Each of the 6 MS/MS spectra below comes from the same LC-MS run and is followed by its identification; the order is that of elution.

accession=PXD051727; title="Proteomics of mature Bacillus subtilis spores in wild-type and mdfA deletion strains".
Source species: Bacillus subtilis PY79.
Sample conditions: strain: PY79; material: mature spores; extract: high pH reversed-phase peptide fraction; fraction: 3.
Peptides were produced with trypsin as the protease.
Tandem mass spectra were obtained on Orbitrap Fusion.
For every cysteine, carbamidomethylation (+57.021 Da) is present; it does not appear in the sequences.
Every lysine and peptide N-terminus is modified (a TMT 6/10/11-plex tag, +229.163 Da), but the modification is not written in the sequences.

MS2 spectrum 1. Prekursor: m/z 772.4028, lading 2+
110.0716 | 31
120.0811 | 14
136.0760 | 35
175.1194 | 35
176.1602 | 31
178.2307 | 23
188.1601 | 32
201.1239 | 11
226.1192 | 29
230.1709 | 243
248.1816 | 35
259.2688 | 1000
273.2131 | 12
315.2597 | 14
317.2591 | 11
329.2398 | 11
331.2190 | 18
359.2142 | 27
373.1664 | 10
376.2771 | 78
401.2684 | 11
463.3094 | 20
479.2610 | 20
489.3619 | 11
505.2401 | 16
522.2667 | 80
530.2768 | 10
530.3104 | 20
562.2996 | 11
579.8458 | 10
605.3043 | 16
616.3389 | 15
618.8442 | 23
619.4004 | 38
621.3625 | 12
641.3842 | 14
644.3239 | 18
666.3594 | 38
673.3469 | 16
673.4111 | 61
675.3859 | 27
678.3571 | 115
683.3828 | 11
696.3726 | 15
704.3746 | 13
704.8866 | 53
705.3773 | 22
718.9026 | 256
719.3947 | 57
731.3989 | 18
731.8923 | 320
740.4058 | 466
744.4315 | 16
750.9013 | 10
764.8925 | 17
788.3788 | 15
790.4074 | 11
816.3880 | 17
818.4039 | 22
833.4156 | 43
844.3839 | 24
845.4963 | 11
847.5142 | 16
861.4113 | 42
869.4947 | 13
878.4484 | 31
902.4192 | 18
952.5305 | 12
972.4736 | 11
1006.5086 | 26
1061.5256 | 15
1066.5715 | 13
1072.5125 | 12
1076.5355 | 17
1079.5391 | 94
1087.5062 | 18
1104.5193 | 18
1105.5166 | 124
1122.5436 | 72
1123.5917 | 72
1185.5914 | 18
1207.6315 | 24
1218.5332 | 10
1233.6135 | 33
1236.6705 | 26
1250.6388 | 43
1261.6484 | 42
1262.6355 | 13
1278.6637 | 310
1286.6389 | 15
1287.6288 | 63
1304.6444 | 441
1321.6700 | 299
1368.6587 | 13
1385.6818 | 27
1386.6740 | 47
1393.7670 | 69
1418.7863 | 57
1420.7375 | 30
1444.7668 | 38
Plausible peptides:
1. ELGFSDQYISR: 90%
Annotation: {"120.08": "imm F", "136.08": "imm Y", "175.12": "y1", "230.17": "whole tag", "331.22": "a1", "359.21": "b1", "666.36": "y5", "878.45": "b6", "1006.51": "b7", "1072.51": "y9", "1185.59": "y10"}

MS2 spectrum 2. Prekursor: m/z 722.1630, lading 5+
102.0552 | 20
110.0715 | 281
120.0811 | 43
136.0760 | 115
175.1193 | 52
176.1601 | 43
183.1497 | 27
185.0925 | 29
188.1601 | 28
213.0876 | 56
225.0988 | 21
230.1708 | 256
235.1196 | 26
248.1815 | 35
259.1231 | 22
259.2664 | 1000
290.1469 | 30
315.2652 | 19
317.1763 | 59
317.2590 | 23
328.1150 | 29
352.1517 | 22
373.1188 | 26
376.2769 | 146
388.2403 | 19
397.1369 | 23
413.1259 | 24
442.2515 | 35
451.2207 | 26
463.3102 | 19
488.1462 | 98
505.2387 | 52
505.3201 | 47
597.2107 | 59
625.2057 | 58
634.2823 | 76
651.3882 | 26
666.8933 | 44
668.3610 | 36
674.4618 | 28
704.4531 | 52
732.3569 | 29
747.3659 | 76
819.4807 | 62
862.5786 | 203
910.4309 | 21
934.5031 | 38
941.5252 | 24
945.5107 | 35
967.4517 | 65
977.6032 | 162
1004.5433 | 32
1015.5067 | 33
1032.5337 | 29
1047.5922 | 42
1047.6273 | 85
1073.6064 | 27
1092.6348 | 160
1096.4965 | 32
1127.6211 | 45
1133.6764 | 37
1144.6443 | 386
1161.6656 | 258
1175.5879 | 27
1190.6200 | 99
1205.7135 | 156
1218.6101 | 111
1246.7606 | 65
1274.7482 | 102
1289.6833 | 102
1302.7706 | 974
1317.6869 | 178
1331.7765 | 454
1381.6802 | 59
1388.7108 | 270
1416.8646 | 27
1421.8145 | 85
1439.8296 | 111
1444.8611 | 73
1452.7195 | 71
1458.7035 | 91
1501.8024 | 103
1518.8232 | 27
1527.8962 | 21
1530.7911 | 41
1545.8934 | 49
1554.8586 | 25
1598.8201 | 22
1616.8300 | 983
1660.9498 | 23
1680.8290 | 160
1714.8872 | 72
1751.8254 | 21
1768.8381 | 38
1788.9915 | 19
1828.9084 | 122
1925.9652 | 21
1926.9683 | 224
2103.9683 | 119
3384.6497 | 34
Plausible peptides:
1. M(ox)ESRPYSWVALDPDCDHPLDDKEK: 99%
Annotation: {"102.06": "imm E", "110.07": "imm H", "136.08": "imm Y", "230.17": "whole tag", "328.12": "int. DPD", "373.12": "int. PDC", "376.28": "y1", "413.13": "int. CDH", "442.25": "b2-CH4SO", "488.15": "int. DPDC", "505.32": "y2", "625.21": "int. PDCDH", "732.36": "b4-NH3", "862.58": "y3", "977.60": "y4", "1032.53": "b7-CH4SO", "1092.63": "y5", "1205.71": "y6", "1218.61": "b8-CH4SO", "1302.77": "y7", "1317.69": "b9-CH4SO", "1381.68": "b9", "1388.71": "b10-CH4SO", "1421.81": "y8-H2O", "1439.83": "y8", "1452.72": "b10", "1501.80": "b11-CH4SO", "1554.86": "y9", "1616.83": "b12-CH4SO", "1680.83": "b12", "1714.89": "y10", "1828.91": "b14-CH4SO", "1926.97": "y12", "2103.97": "b16-CH4SO"}

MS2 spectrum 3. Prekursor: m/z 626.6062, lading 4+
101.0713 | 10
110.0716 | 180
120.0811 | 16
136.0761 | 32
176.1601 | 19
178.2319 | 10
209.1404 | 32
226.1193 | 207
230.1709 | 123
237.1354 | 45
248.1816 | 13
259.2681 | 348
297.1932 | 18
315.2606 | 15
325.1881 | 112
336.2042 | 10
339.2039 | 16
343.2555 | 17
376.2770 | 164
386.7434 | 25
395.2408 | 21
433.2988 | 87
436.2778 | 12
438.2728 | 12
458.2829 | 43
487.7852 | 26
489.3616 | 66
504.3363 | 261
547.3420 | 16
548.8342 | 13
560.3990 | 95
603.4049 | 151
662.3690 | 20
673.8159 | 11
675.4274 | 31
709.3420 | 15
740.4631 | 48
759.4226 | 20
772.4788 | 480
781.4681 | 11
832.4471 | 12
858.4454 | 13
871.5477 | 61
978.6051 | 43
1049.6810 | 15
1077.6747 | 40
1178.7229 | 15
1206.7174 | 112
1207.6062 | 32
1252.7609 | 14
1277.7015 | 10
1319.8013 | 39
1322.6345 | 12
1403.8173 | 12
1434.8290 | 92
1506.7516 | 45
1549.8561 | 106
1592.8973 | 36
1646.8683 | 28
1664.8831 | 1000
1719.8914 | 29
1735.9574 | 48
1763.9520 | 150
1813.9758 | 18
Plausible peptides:
1. LDYKVEIDDDVHVAGK: 99%
Annotation: {"110.07": "imm H", "136.08": "imm Y", "209.14": "int. VH-CO", "230.17": "whole tag", "237.14": "int. VH", "315.26": "a1", "336.20": "int. VHV", "343.26": "b1", "376.28": "y1", "433.30": "y2", "458.28": "b2", "504.34": "y3", "603.40": "y4", "740.46": "y5", "978.61": "b4", "1049.68": "a5", "1077.67": "b5", "1178.72": "a6", "1206.72": "b6", "1319.80": "b7", "1434.83": "b8", "1549.86": "b9", "1646.87": "b10-H2O", "1664.88": "b10", "1735.96": "a11", "1763.95": "b11"}

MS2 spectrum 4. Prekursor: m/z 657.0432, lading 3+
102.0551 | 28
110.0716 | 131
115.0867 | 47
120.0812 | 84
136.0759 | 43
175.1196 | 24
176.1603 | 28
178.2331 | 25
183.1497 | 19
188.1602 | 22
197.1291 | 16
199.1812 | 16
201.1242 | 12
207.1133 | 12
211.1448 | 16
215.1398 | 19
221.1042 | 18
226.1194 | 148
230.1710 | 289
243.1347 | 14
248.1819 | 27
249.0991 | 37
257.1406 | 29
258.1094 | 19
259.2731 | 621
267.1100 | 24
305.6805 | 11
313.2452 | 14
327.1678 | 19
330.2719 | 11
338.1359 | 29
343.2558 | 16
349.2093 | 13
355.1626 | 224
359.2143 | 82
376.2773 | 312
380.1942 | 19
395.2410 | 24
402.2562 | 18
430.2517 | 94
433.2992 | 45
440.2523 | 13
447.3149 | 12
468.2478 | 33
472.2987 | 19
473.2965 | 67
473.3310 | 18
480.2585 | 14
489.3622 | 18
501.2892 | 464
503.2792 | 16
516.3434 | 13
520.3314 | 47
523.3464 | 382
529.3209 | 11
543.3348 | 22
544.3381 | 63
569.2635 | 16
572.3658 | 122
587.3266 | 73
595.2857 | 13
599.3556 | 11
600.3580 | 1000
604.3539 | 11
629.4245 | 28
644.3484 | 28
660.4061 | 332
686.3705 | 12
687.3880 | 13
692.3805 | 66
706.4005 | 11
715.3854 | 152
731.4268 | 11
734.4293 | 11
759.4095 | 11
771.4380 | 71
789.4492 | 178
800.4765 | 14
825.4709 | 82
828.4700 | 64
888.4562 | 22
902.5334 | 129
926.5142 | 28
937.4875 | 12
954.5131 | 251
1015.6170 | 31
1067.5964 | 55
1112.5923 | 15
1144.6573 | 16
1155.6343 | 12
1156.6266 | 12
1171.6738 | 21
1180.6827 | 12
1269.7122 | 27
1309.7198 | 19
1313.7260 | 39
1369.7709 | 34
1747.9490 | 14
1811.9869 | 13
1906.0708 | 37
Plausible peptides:
1. EAAVPQEIIEHFK: 99%
Annotation: {"102.06": "imm E", "110.07": "imm H", "120.08": "imm F", "197.13": "int. VP", "215.14": "int. EI-CO", "226.12": "int. PQ", "230.17": "whole tag", "243.13": "int. EI", "249.10": "int. EH-H2O", "258.11": "int. QE", "267.11": "int. EH", "355.16": "int. PQE", "359.21": "b1", "376.28": "y1", "380.19": "int. IEH", "402.26": "a2", "430.25": "b2", "468.25": "int. PQEI", "473.30": "a3", "501.29": "b3", "523.35": "y2", "572.37": "a4", "600.36": "b4", "660.41": "y3", "715.39": "b11-NH3²⁺", "771.44": "y4-H2O", "789.45": "y4", "825.47": "b6", "902.53": "y5", "926.51": "a7", "937.49": "b7-NH3", "954.51": "b7", "1015.62": "y6", "1067.60": "b8", "1144.66": "y7", "1180.68": "b9", "1309.72": "b10", "1369.77": "y9"}

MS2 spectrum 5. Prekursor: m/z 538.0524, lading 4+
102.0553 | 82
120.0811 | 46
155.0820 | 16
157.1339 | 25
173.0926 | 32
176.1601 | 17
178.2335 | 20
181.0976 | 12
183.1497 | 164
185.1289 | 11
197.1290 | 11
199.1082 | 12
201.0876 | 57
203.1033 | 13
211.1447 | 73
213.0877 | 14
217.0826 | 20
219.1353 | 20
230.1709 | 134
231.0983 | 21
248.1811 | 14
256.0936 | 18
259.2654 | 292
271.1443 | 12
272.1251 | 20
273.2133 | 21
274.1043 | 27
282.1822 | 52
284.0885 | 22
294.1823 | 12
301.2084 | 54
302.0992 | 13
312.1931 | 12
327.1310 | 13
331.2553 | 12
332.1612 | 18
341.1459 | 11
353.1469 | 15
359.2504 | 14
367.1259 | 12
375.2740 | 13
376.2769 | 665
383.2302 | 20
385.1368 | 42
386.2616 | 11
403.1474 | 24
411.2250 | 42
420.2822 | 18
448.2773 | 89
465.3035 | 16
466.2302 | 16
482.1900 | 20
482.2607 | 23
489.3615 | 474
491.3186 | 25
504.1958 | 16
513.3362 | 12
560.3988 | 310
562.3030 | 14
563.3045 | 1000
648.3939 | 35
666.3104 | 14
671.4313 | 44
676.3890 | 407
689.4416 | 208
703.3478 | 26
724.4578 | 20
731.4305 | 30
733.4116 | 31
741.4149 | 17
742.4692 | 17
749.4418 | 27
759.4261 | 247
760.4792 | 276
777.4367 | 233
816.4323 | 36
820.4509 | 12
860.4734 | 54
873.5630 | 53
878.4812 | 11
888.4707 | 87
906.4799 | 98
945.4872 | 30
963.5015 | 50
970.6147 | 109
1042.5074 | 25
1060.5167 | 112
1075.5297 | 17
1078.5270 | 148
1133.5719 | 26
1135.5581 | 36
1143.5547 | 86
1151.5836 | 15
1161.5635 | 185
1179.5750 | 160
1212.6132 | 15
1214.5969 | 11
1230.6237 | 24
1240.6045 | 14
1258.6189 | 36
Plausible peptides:
1. AFDLTEGDTPIAEALK: 99%
Annotation: {"102.06": "imm E", "120.08": "imm F", "157.13": "int. IA-CO", "173.09": "int. AE-CO", "181.10": "int. TP-H2O", "183.15": "int. PI-CO", "185.13": "int. IA", "199.11": "int. TP", "201.09": "int. AE", "203.10": "int. TE-CO", "211.14": "int. PI", "213.09": "int. TE-H2O", "217.08": "int. DT", "230.17": "whole tag", "231.10": "int. TE", "256.09": "int. GDT-H2O", "272.13": "int. AEA", "273.21": "a1", "274.10": "int. GDT", "282.18": "int. PIA", "284.09": "int. EGD-H2O", "294.18": "int. TPI-H2O", "301.21": "b1", "302.10": "int. EGD", "312.19": "int. TPI", "359.25": "y1-NH3", "376.28": "y1", "383.23": "int. TPIA", "403.15": "int. TEGD", "411.23": "int. PIAE", "420.28": "a2", "448.28": "b2", "482.26": "int. PIAEA", "489.36": "y2", "560.40": "y3", "563.30": "b3", "648.39": "a4", "671.43": "y4-H2O", "676.39": "b4", "689.44": "y4", "742.47": "y5-H2O", "749.44": "a5", "759.43": "b5-H2O", "760.48": "y5", "777.44": "b5", "873.56": "y6", "878.48": "a6", "888.47": "b6-H2O", "906.48": "b6", "945.49": "b7-H2O", "963.50": "b7", "970.61": "y7", "1060.52": "b8-H2O", "1078.53": "b8", "1151.58": "a9", "1161.56": "b9-H2O", "1179.58": "b9", "1258.62": "b10-H2O"}

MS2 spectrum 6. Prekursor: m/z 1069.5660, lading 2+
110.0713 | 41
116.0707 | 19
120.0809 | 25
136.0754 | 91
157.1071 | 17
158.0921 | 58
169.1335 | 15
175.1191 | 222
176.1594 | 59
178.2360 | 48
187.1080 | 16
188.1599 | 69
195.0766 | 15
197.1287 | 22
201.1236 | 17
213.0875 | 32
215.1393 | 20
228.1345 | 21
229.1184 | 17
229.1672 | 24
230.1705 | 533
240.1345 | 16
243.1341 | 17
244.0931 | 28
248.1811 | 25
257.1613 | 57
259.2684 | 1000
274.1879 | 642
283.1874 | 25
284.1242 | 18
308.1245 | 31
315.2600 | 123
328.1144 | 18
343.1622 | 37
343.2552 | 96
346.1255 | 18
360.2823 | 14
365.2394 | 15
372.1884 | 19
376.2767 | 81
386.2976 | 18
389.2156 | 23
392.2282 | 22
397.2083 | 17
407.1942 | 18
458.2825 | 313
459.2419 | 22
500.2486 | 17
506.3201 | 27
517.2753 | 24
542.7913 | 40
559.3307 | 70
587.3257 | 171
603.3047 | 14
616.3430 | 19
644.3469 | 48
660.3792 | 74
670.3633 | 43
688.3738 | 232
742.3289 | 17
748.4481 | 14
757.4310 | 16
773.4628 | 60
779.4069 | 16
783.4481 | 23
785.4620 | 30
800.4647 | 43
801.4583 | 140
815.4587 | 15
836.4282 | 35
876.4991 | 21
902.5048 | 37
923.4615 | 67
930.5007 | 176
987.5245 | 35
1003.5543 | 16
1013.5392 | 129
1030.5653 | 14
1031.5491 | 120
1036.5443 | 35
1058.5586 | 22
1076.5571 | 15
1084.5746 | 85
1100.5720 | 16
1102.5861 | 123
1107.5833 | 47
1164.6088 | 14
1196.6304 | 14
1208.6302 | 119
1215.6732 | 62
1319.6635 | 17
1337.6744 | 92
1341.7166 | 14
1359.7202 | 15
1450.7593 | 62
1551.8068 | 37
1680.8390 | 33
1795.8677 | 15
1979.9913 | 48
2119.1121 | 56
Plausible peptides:
1. IDETIETAISGYVQDVR: 99%
Annotation: {"136.08": "imm Y", "157.11": "y1-H2O", "158.09": "y1-NH3", "175.12": "y1", "197.13": "int. TI-H2O", "201.12": "int. IS", "215.14": "int. TI", "228.13": "int. VQ", "230.17": "whole tag", "243.13": "int. IE", "244.09": "int. QD", "257.16": "y2-NH3", "274.19": "y2", "308.12": "int. SGY", "315.26": "a1", "328.11": "int. DET-H2O", "343.16": "int. VQD", "343.26": "b1", "346.13": "int. DET", "372.19": "y3-NH3", "389.22": "y3", "407.19": "int. SGYV", "458.28": "b2", "500.25": "y4-NH3", "517.28": "y4", "559.33": "a3", "587.33": "b3", "616.34": "y5", "660.38": "a4", "670.36": "b4-H2O", "688.37": "b4", "773.46": "a5", "779.41": "y6", "783.45": "b5-H2O", "801.46": "b5", "836.43": "y7", "902.50": "a6", "923.46": "y8", "930.50": "b6", "1003.55": "a7", "1013.54": "b7-H2O", "1031.55": "b7", "1036.54": "y9", "1084.57": "b8-H2O", "1102.59": "b8", "1107.58": "y10", "1208.63": "y11", "1215.67": "b9", "1319.66": "y12-H2O", "1337.67": "y12", "1341.72": "b11-H2O", "1359.72": "b11", "1450.76": "y13", "1551.81": "y14", "1680.84": "y15", "1795.87": "y16"}
Probably co-isolated: YLIEQYGGADGELAAALR/2 at m/z 1070.06, with b2 506.32, b4 748.45, y8 800.46, b5 876.50, y12 1100.57